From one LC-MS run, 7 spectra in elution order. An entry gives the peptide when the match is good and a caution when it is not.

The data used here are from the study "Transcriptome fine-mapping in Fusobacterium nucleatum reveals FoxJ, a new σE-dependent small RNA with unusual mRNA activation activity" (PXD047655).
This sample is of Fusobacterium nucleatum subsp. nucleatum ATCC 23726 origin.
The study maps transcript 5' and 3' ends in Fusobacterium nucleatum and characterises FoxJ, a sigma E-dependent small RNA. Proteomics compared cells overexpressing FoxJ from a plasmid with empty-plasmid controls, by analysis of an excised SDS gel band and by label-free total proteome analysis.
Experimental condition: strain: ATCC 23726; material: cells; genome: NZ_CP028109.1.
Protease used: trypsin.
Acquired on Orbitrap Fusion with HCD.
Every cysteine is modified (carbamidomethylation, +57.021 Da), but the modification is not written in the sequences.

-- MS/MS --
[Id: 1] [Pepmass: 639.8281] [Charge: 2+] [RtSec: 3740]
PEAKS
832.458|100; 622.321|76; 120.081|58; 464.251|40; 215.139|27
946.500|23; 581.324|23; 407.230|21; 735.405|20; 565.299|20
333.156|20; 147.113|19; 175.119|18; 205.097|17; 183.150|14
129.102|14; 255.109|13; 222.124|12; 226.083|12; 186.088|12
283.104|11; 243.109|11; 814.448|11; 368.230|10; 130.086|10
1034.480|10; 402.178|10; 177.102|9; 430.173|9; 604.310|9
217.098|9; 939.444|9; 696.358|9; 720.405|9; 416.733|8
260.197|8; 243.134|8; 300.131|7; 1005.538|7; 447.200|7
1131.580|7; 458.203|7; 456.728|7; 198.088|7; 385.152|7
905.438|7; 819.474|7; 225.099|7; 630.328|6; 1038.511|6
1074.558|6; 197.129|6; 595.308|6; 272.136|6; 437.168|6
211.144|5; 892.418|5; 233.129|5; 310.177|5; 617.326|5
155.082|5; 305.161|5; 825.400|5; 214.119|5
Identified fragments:
147.113,y(1) +K
310.177,y(2) +Y
407.230,y(3) +P
464.251,y(4) +G
565.299,y(5) +T
622.321,y(6) +G
735.405,y(7) +I
832.458,y(8) +P
416.733,y(8)++
946.500,y(9) +N
1074.558,y(10) +Q
1131.580,y(11) +G
205.097,b(2) +FG
333.156,b(3) +Q
447.200,b(4) +N
129.102,y(1)-H2O
130.086,y(1)-NH3
604.310,y(6)-H2O
814.448,y(8)-H2O
430.173,b(4)-NH3
177.102,a(2)
305.161,a(3)
155.082,int. GP
183.150,int. PI-CO
186.088,int. GQ
211.144,int. PI
243.109,int. QN
300.131,int. GQN
120.081,imm F
Likeliest peptide: FGQNPIGTGPYK (very high)
Elemental formula: C59H87N15O17
Theoretical neutral mass: 1277.6404 Da
Source protein: ABC transporter, substrate-binding protein, family 5 (oppA3, D5RBV3)

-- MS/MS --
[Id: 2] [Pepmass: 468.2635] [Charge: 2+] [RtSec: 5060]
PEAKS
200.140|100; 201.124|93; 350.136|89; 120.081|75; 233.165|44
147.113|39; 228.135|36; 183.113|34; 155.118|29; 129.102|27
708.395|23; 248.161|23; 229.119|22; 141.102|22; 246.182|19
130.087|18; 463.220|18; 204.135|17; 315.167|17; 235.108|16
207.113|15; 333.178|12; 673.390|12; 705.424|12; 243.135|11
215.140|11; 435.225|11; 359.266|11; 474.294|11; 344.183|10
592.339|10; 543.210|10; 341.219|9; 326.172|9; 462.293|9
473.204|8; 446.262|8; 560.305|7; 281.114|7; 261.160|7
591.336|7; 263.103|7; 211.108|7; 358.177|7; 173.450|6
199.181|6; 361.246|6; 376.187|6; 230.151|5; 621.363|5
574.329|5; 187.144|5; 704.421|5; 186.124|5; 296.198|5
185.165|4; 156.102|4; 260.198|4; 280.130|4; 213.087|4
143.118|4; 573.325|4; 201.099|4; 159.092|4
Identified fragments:
147.113,y(1) +K
246.182,y(2) +V
359.266,y(3) +L
474.294,y(4) +D
621.363,y(5) +F
708.395,y(6) +S
228.135,b(2) +NI
315.167,b(3) +S
129.102,y(1)-H2O
130.087,y(1)-NH3
211.108,b(2)-NH3
200.140,a(2)
350.136,int. SFD
376.187,int. FDL
463.220,int. ISFD
120.081,imm F
Likeliest peptide: NISFDLVK (very high)
Elemental formula: C43H70N10O13
Theoretical neutral mass: 934.5124 Da
Source protein: Xaa-Pro aminopeptidase (pepP, D5REJ1)
Further peaks fit a co-eluting peptide: DLIETLTK (2+, m/z 466.77): b(2) 229.119, y(2) 248.161, y(3) 361.246, y(4) 462.293, y(5) 591.336, y(6) 704.421

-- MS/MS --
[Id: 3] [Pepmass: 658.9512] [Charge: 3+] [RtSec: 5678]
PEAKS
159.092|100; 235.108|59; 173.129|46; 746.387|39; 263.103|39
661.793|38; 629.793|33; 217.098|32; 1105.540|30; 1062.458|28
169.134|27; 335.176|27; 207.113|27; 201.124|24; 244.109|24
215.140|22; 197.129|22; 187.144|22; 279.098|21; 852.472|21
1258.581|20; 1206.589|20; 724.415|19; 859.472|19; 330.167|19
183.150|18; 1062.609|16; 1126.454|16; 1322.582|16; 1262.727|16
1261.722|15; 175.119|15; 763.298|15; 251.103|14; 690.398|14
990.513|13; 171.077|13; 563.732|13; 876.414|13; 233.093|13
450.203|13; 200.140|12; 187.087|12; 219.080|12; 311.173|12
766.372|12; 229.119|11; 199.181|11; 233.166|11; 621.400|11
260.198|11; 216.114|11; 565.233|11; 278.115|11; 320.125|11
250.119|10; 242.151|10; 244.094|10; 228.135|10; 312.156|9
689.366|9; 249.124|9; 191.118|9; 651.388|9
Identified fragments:
335.176,y(3) +GMK
450.203,y(4) +D
565.233,y(5) +D
1126.454,y(10)
563.732,y(10)++
1322.582,y(12) +PV
661.793,y(12)++
263.103,b(2) +FD
763.298,y(7)-CH4SO
1062.458,y(10)-CH4SO
1258.581,y(12)-CH4SO
629.793,y(12)-CH4SO++
235.108,a(2)
320.125,int. DFG
159.092,imm W
Likeliest peptide: FDFGWPVGNKM[+15.9949]DDDGMK (high)
Elemental formula: C87H123N21O28S2
Theoretical neutral mass: 1973.8288 Da
Source protein: Outer membrane protein, OMP85 family (HMPREF0397_1768, D5REY3)

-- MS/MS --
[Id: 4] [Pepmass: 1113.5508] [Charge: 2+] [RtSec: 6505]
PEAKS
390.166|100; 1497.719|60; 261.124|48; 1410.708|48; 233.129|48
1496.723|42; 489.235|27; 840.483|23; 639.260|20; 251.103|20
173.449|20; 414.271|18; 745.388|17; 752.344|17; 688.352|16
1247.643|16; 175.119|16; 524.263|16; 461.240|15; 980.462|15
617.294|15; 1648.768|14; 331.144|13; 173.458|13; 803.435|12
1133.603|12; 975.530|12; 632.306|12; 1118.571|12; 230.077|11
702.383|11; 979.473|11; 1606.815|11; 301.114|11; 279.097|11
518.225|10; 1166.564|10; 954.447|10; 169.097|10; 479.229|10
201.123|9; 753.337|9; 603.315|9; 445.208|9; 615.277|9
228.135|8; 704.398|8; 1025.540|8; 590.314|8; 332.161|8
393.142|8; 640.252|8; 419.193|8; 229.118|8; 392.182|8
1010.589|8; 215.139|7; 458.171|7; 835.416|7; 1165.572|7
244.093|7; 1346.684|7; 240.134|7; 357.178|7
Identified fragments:
479.229,y(5)
639.260,y(6) +C
752.344,y(7) +I
979.473,y(9) +NI
1165.572,y(11) +SV
1496.723,y(14) +PAY
1247.643,b(12)
261.124,y(2)-NH3
1497.719,y(14) M+1
Likeliest peptide: AGIPYEVPAYSVNIICGSGMK (high)
Elemental formula: C99H156N24O30S2
Theoretical neutral mass: 2225.0861 Da
Source protein: Acetyl-CoA C-acetyltransferase (atoB, D5RE94)

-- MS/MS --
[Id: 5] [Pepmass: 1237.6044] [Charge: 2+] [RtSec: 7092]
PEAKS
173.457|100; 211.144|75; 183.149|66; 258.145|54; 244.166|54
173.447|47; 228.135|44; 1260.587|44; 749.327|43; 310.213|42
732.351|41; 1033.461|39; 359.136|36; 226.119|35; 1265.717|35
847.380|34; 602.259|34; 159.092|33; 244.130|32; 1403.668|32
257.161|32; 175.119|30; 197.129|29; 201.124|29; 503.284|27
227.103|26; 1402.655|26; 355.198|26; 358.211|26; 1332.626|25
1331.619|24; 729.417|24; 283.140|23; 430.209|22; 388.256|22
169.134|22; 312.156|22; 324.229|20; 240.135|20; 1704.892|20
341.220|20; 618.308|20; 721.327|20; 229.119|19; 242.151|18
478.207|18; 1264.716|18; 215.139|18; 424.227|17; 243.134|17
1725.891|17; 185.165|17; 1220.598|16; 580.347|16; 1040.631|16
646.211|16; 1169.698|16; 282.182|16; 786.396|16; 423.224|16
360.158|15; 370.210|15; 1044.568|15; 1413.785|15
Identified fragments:
388.256,y(3) +IQK
503.284,y(4) +D
618.308,y(5) +D
732.351,y(6) +N
847.380,y(7) +D
1033.461,y(8) +W
1260.587,y(11) +GGI
1331.619,y(12) +A
1402.655,y(13) +A
1725.891,y(16) +PII
244.130,b(2) +DK
430.209,b(3) +W
602.259,b(5) +GD
749.327,b(6) +F
257.161,y(2)-H2O
258.145,y(2)-NH3
226.119,b(2)-H2O
227.103,b(2)-NH3
721.327,a(6)
228.135,int. GGI
324.229,int. PII
358.211,int. FPI
359.136,int. WGD
360.158,int. DFP
159.092,imm W
1332.626,y(12) M+1
1403.668,y(13) M+1
Likeliest peptide: DKWGDFPIIAAGGIWDNDDIQK (very high)
Elemental formula: C113H164N28O35
Theoretical neutral mass: 2473.1914 Da
Source protein: Oxidoreductase, 2-nitropropane dioxygenase family protein (HMPREF0397_0307, D5RAS2)

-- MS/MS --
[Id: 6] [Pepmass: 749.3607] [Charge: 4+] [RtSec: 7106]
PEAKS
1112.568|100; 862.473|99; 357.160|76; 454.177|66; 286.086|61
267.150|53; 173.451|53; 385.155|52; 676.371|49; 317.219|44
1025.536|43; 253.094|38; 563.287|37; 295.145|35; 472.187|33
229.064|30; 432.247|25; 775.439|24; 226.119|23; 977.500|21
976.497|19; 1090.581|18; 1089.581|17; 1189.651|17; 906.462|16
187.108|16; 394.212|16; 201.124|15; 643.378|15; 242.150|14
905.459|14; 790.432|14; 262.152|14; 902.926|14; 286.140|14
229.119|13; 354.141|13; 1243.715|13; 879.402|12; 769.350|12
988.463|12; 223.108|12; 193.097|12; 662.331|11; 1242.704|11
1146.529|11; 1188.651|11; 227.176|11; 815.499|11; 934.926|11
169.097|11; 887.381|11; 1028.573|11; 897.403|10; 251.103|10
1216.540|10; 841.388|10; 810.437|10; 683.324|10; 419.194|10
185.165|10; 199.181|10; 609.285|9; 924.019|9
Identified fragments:
1216.540,y(9)
879.402,y(14)++
295.145,b(2) +FF
394.212,b(3) +V
897.403,b(8)
609.285,y(5)-CH4SO
887.381,y(7)-CH4SO
934.926,y(15)-NH3++
267.150,a(2)
Likeliest peptide: FFVADTTDVIQEALDIHKYDEYSM[+15.9949]K (low)

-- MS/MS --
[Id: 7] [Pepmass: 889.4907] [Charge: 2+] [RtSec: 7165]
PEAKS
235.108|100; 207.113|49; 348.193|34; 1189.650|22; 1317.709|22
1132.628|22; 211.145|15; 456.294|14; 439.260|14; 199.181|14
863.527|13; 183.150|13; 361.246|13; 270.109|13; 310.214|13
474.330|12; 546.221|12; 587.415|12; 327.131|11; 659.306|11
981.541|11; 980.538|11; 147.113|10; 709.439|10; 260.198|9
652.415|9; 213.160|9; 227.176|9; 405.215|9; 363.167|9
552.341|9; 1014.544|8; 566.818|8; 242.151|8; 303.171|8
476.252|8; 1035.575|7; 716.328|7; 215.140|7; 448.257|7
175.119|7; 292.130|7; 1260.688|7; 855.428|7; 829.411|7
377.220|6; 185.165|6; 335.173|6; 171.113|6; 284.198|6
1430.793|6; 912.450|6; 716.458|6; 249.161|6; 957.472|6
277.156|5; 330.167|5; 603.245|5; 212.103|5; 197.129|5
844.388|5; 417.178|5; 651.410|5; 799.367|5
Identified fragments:
147.113,y(1) +K
260.198,y(2) +L
361.246,y(3) +T
474.330,y(4) +L
587.415,y(5) +L
716.458,y(6) +E
863.527,y(7) +F
1035.575,y(9) +GD
1132.628,y(10) +P
566.818,y(10)++
1189.650,y(11) +G
1260.688,y(12) +A
1317.709,y(13) +G
1430.793,y(14) +I
235.108,b(2) +AY
348.193,b(3) +I
207.113,a(2)
171.113,int. IG
197.129,int. LT-H2O
199.181,int. II-CO
212.103,int. GPG
215.140,int. LT
227.176,int. II
242.151,int. IGA
249.161,int. YI-CO
270.109,int. PGD
277.156,int. YI
284.198,int. IIG
327.131,int. GPGD
417.178,int. PGDF
546.221,int. PGDFE
659.306,int. PGDFEL
Likeliest peptide: AYIIGAGPGDFELLTLK (low) or AYIIGAGPGDFELLTIK (low)